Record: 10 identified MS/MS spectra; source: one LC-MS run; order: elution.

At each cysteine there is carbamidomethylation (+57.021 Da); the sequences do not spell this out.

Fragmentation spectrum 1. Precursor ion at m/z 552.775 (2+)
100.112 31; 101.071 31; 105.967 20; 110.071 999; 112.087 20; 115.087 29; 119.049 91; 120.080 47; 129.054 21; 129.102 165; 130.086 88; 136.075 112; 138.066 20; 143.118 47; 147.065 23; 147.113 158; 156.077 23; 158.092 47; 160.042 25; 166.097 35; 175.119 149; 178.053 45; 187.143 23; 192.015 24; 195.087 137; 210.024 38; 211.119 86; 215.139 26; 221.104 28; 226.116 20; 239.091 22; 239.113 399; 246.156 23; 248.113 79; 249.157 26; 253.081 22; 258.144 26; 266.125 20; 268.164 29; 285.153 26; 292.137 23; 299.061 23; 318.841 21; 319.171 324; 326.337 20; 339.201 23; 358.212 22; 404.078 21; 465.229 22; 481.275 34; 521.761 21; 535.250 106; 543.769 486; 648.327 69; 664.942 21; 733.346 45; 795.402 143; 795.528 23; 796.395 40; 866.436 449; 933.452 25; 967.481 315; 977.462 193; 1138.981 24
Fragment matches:
| m/z | ion |
|---|---|
| 175.119 | y1 |
| 319.171 | y3 |
| 535.250 | y5 |
| 648.327 | y6 |
| 795.402 | y7 |
| 866.436 | y8 |
| 967.481 | y9 |
| 239.113 | b2 |
| 158.092 | y1-17 |
| 221.104 | b2-18 |
| 292.137 | b3-18 |
| 211.119 | a2 |
| 543.769 | precursor-18(2+) |
| 187.143 | int(LT-28) |
| 215.139 | int(LT) |
| 110.071 | imm(H) |
| 112.087 | imm(R-17) |
| 120.080 | imm(F) |
Sequence: HTAFLTDSGR
Assignment confidence: 99%
Monoisotopic mass: 1103.5360 Da | Source protein: Regulator of chromosome condensation domain-containing protein (DDB_G0269934, Q55CR5) | Observed mass: 1103.535 Da | Order taken from the database: T6-D7, S8-G9

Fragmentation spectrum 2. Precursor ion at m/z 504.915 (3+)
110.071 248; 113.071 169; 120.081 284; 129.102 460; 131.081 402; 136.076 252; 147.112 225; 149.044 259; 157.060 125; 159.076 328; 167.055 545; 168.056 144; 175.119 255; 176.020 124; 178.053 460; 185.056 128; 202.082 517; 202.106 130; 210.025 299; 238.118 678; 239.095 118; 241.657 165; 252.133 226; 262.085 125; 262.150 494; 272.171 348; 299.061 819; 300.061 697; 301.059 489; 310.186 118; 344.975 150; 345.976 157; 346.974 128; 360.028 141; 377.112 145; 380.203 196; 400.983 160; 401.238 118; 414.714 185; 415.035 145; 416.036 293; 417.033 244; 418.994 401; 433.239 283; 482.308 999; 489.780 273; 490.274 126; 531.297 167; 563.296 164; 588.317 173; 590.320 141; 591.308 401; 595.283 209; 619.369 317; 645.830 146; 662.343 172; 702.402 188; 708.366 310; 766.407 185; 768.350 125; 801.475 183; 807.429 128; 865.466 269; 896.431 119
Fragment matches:
| m/z | ion |
|---|---|
| 175.119 | y1 |
| 272.171 | y2 |
| 482.308 | y4 |
| 241.657 | y4(2+) |
| 619.369 | y5 |
| 310.186 | y5(2+) |
| 766.407 | y6 |
| 865.466 | y7 |
| 433.239 | y7(2+) |
| 489.780 | y8(2+) |
| 563.296 | y9(2+) |
| 159.076 | b2 |
| 702.402 | y6-64 |
| 801.475 | y7-64 |
| 401.238 | y7-64(2+) |
| 531.297 | y9-64(2+) |
| 131.081 | a2 |
| 377.112 | int(DNM[Oxidation]) |
| 110.071 | imm(H) |
Sequence: ASDNM[Oxidation]IVM[Oxidation]HPLPR
Assignment confidence: 99%
Monoisotopic mass: 1511.7225 Da | Source protein: Multifunctional protein pyr1-3 (pyr1-3, P20054) | Observed mass: 1511.723 Da | Order taken from the database: A1-S2, D3-N4, P10-L11

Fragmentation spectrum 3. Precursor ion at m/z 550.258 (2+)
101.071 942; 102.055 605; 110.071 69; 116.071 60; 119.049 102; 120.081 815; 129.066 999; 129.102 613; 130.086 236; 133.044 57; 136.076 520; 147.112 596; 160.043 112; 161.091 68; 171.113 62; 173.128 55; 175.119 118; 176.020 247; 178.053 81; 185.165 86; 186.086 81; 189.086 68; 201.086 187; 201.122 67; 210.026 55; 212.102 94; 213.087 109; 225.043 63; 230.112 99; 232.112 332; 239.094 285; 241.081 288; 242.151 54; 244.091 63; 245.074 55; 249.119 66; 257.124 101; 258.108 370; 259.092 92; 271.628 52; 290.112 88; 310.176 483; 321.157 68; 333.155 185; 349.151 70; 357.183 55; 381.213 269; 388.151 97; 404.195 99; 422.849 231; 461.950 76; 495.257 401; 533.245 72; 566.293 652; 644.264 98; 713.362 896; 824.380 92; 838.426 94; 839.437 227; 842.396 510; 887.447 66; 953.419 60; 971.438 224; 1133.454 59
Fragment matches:
| m/z | ion |
|---|---|
| 147.112 | y1 |
| 310.176 | y2 |
| 381.213 | y3 |
| 495.257 | y4 |
| 566.293 | y5 |
| 713.362 | y6 |
| 357.183 | y6(2+) |
| 842.396 | y7 |
| 971.438 | y8 |
| 129.066 | b2 |
| 258.108 | b3 |
| 129.102 | y1-18 |
| 130.086 | y1-17 |
| 101.071 | a2 |
| 230.112 | a3 |
| 186.086 | int(AN) |
| 201.086 | int(AE) |
| 241.081 | int(EE-18) |
| 257.124 | int(ANA) |
| 259.092 | int(EE) |
| 333.155 | int(FAN) |
| 349.151 | int(NAY) |
| 404.195 | int(FANA) |
| 102.055 | imm(E) |
| 120.081 | imm(F) |
| 136.076 | imm(Y) |
Sequence: GAEEFANAYK
Assignment confidence: 99%
Monoisotopic mass: 1098.4982 Da | Source protein: ABC transporter G family member 2 (abcG2, Q9NGP5) | Observed mass: 1098.501 Da | Order taken from the database: G1-A2

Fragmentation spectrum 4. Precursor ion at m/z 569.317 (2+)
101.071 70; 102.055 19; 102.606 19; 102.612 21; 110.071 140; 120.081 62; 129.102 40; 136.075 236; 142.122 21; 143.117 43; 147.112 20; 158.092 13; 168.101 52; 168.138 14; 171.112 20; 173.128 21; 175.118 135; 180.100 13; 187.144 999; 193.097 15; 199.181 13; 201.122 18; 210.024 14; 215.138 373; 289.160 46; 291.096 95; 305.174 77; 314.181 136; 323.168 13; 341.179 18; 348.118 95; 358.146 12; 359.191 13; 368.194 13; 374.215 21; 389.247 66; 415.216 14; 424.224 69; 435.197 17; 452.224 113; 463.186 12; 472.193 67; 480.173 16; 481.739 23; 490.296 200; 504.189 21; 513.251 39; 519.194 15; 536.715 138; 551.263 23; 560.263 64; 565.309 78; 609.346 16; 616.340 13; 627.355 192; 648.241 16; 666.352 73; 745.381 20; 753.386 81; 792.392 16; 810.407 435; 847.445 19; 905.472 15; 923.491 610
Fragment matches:
| m/z | ion |
|---|---|
| 175.118 | y1 |
| 289.160 | y3 |
| 452.224 | y4 |
| 565.309 | y5 |
| 666.352 | y6 |
| 753.386 | y7 |
| 810.407 | y8 |
| 923.491 | y9 |
| 215.138 | b2 |
| 158.092 | y1-17 |
| 435.197 | y4-17 |
| 368.194 | y7-18(2+) |
| 792.392 | y8-18 |
| 187.144 | a2 |
| 143.117 | int(LG-28) |
| 171.112 | int(LG) |
| 359.191 | int(LGST) |
| 136.075 | imm(Y) |
Sequence: TILGSTIYGGR
Assignment confidence: 99%
Monoisotopic mass: 1136.6190 Da | Source protein: Dynein heavy chain, cytoplasmic (dhcA, P34036) | Observed mass: 1136.619 Da | Order taken from the database: T1-I2

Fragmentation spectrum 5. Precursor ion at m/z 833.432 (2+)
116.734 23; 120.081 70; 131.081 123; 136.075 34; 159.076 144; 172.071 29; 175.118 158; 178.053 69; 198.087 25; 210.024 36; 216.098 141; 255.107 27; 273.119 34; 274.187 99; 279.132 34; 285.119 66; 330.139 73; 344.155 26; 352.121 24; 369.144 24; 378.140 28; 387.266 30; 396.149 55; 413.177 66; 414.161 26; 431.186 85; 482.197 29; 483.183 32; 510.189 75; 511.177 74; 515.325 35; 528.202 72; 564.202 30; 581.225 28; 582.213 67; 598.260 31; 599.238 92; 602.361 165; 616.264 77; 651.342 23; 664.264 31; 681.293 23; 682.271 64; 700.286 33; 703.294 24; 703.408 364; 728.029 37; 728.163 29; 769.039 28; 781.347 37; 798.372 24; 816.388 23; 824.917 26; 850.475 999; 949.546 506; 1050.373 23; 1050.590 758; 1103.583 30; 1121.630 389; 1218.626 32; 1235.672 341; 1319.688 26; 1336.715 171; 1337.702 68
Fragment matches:
| m/z | ion |
|---|---|
| 175.118 | y1 |
| 274.187 | y2 |
| 387.266 | y3 |
| 515.325 | y4 |
| 602.361 | y5 |
| 703.408 | y6 |
| 850.475 | y7 |
| 949.546 | y8 |
| 1050.590 | y9 |
| 1121.630 | y10 |
| 1235.672 | y11 |
| 1336.715 | y12 |
| 159.076 | b2 |
| 216.098 | b3 |
| 330.139 | b4 |
| 431.186 | b5 |
| 616.264 | b7 |
| 816.388 | b9 |
| 1319.688 | y12-17 |
| 198.087 | b3-18 |
| 413.177 | b5-18 |
| 414.161 | b5-17 |
| 528.202 | b6-17 |
| 598.260 | b7-18 |
| 599.238 | b7-17 |
| 700.286 | b8-17 |
| 798.372 | b9-18 |
| 131.081 | a2 |
| 824.917 | precursor-17(2+) |
| 172.071 | int(GN) |
| 255.107 | int(GNT-18) |
| 273.119 | int(GNT) |
| 344.155 | int(AGNT) |
| 120.081 | imm(F) |
Sequence: SAGNTNATVFTSQIVR
Assignment confidence: 99%
Monoisotopic mass: 1664.8482 Da | Source protein: J domain-containing protein (dnajc13, Q54LZ3) | Observed mass: 1664.849 Da | Order taken from the database: S1-A2

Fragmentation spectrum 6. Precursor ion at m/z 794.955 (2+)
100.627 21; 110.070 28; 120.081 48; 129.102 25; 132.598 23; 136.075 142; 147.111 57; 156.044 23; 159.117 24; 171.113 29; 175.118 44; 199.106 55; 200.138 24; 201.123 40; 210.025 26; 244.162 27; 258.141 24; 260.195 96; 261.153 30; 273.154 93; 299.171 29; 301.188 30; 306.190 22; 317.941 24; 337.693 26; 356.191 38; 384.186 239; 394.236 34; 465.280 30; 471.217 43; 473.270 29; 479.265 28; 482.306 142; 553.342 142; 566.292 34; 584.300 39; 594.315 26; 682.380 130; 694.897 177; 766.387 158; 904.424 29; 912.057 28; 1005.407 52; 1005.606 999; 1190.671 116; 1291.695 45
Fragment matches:
| m/z | ion |
|---|---|
| 175.118 | y1 |
| 482.306 | y4 |
| 553.342 | y5 |
| 682.380 | y6 |
| 1005.606 | y9 |
| 1190.671 | y11 |
| 694.897 | y13(2+) |
| 201.123 | b2 |
| 584.300 | b6 |
| 465.280 | y4-17 |
| 566.292 | b6-18 |
| 171.113 | int(PT-28) |
| 199.106 | int(PT) |
| 384.186 | int(PTGQ) |
Sequence: LSPTGQPIIEAPPIR
Assignment confidence: 99%
Monoisotopic mass: 1587.8984 Da | Source protein: Probable endoplasmic reticulum-Golgi intermediate compartment protein 3 (ergic3, Q54DW2) | Observed mass: 1587.895 Da | Order taken from the database: L1-S2, P3-T4, G5-Q6, P7-I9, P12-I14

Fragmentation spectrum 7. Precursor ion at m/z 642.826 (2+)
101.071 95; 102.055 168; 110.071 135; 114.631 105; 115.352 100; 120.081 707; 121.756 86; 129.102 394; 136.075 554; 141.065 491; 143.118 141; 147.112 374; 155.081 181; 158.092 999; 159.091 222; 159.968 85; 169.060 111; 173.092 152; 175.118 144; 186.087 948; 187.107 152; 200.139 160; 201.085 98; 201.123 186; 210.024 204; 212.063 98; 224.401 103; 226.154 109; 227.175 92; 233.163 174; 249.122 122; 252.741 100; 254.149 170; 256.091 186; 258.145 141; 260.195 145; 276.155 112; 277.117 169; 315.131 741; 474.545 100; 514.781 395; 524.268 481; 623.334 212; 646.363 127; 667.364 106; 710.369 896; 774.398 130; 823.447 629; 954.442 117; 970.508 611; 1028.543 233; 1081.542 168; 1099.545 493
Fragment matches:
| m/z | ion |
|---|---|
| 147.112 | y1 |
| 276.155 | y2 |
| 524.268 | y4 |
| 623.334 | y5 |
| 710.369 | y6 |
| 823.447 | y7 |
| 970.508 | y8 |
| 1099.545 | y9 |
| 186.087 | b2 |
| 315.131 | b3 |
| 129.102 | y1-18 |
| 258.145 | y2-18 |
| 1081.542 | y9-18 |
| 169.060 | b2-17 |
| 158.092 | a2 |
| 173.092 | int(AE-28) |
| 187.107 | int(SV) |
| 201.085 | int(AE) |
| 201.123 | int(LS) |
| 249.122 | int(TF) |
| 277.117 | int(EF) |
| 102.055 | imm(E) |
| 120.081 | imm(F) |
Sequence: NAEFLSVTFEK
Assignment confidence: 99%
Monoisotopic mass: 1283.6398 Da | Source protein: Zipper-like domain-containing protein (zipA, Q54L07) | Observed mass: 1283.637 Da | Order taken from the database: N1-A2, T8-F9

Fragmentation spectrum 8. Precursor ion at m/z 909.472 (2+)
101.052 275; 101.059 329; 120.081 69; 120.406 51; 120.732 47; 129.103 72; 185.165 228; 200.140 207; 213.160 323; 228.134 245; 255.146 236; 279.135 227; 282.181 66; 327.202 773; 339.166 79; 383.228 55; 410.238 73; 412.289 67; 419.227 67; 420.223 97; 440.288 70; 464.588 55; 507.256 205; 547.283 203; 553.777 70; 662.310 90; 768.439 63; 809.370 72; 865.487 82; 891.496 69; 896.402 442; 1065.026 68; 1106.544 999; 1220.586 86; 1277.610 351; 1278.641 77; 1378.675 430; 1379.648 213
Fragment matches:
| m/z | ion |
|---|---|
| 419.227 | y4 |
| 547.283 | y6 |
| 662.310 | y7 |
| 809.370 | y8 |
| 896.402 | y9 |
| 1106.544 | y11 |
| 553.777 | y11(2+) |
| 1220.586 | y12 |
| 1277.610 | y13 |
| 1378.675 | y14 |
| 213.160 | b2 |
| 327.202 | b3 |
| 440.288 | b4 |
| 129.103 | y1-18 |
| 200.140 | y2-18 |
| 185.165 | a2 |
| 412.289 | a4 |
| 228.134 | int(LN) |
| 120.081 | imm(F) |
Sequence: VLNITGNPISFDGASNAK
Assignment confidence: 99%
Monoisotopic mass: 1816.9319 Da | Source protein: Probable serine/threonine-protein kinase roco5 (roco5, Q1ZXD6) | Observed mass: 1816.929 Da | Order taken from the database: V1-L2, P8-I9, G13-A14, S15-K18

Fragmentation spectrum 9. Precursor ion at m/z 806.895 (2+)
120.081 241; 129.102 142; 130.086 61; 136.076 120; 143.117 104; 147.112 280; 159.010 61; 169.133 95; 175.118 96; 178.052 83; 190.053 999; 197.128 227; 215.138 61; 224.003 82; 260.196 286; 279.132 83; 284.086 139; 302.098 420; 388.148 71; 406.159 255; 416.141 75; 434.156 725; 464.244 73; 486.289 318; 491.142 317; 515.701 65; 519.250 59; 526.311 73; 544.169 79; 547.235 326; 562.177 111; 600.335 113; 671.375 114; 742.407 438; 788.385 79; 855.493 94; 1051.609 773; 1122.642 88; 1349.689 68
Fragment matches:
| m/z | ion |
|---|---|
| 147.112 | y1 |
| 486.289 | y4 |
| 600.335 | y5 |
| 671.375 | y6 |
| 742.407 | y7 |
| 855.493 | y8 |
| 1051.609 | y10 |
| 526.311 | y10(2+) |
| 1122.642 | y11 |
| 190.053 | b1 |
| 491.142 | b4 |
| 562.177 | b5 |
| 129.102 | y1-18 |
| 130.086 | y1-17 |
| 544.169 | b5-18 |
| 169.133 | int(PV-28) |
| 197.128 | int(PV) |
| 284.086 | int(EGD-18) |
| 302.098 | int(EGD) |
Sequence: [Acetyl]-M[Oxidation]EGDAPVIAANPLEK
Assignment confidence: 98%
Monoisotopic mass: 1611.7814 Da | Source protein: Small ribosomal subunit protein eS12 (rps12, Q54PX9) | Observed mass: 1611.775 Da | Order taken from the database: E2-D4, P6-V7, P12-E14

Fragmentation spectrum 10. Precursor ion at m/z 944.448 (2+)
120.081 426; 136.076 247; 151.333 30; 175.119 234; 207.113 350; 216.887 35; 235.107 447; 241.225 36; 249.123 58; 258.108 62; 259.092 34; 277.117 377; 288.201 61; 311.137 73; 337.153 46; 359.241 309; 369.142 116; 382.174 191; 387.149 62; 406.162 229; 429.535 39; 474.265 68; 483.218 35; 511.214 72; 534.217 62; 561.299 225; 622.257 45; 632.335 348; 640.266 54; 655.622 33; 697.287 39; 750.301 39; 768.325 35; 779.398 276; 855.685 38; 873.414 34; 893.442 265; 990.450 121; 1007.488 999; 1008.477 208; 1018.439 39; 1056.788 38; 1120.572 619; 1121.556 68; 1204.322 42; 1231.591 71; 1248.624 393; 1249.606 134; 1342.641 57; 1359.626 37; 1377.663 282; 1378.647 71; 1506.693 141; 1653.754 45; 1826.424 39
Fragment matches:
| m/z | ion |
|---|---|
| 175.119 | y1 |
| 288.201 | y2 |
| 359.241 | y3 |
| 474.265 | y4 |
| 561.299 | y5 |
| 632.335 | y6 |
| 779.398 | y7 |
| 893.442 | y8 |
| 1007.488 | y9 |
| 1120.572 | y10 |
| 1248.624 | y11 |
| 1377.663 | y12 |
| 1506.693 | y13 |
| 1653.754 | y14 |
| 235.107 | b2 |
| 382.174 | b3 |
| 511.214 | b4 |
| 640.266 | b5 |
| 768.325 | b6 |
| 990.450 | y9-17 |
| 1231.591 | y11-17 |
| 622.257 | b5-18 |
| 750.301 | b6-18 |
| 207.113 | a2 |
| 483.218 | a4 |
| 249.123 | int(FE-28) |
| 258.108 | int(EQ) |
| 259.092 | int(EE) |
| 277.117 | int(FE) |
| 311.137 | int(YF) |
| 369.142 | int(EEQ-18) |
| 387.149 | int(EEQ) |
| 406.162 | int(FEE) |
| 534.217 | int(FEEQ) |
| 120.081 | imm(F) |
| 136.076 | imm(Y) |
Sequence: AYFEEQINNFASDALR
Assignment confidence: 99%
Monoisotopic mass: 1886.8799 Da | Source protein: Calcium-transporting ATPase PAT1 (patA, P54678) | Observed mass: 1886.881 Da | Order taken from the database: A1-Y2

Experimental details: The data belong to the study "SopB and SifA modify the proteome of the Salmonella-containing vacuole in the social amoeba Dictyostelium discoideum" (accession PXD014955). The study's record names Dictyostelium discoideum and Salmonella enterica subsp. enterica serovar Typhimurium str. 14028S. The sample: fraction: gel slice 1. The digesting enzyme was trypsin. Peptides were fragmented with HCD and the spectra were recorded on Q Exactive.